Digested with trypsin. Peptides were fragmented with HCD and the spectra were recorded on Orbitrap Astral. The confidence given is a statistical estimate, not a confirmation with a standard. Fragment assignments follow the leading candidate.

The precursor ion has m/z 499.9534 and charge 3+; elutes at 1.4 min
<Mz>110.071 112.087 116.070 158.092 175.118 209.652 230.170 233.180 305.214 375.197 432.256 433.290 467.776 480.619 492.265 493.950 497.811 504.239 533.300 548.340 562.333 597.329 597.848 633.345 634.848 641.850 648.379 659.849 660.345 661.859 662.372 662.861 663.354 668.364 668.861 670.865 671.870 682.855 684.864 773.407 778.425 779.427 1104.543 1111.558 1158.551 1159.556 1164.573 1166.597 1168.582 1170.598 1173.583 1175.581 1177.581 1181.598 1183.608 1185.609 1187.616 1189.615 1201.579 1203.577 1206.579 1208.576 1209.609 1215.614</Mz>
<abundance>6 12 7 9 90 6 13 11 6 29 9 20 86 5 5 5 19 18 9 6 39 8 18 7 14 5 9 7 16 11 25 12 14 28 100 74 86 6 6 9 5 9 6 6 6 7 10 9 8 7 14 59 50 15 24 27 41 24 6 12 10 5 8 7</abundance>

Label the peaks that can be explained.
ion	m/z
y1	175.118
y3	375.197
y4	504.239
y6 2+	533.300
b2 2+	433.290
b3 2+	497.811
b4 2+	562.333
b5 2+	597.848
b6 2+	662.372
y1-NH3	158.092
p-H2O 3+	493.950
imm(R-NH3)	112.087
tag ion	305.214

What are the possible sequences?
(tmtpro)-QK(tmtpro)EEAER (confidence 0.85)

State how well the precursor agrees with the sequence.
The error is -4.0 ppm, given a calculated m/z of 499.9554.

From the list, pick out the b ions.
b2, b3, b4, b5 and b6.

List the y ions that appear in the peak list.
y1, y3, y4 and y6.

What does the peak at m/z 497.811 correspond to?
It is b3 2+ at m/z 497.811: the first 3 residues (QKE), charge 2+.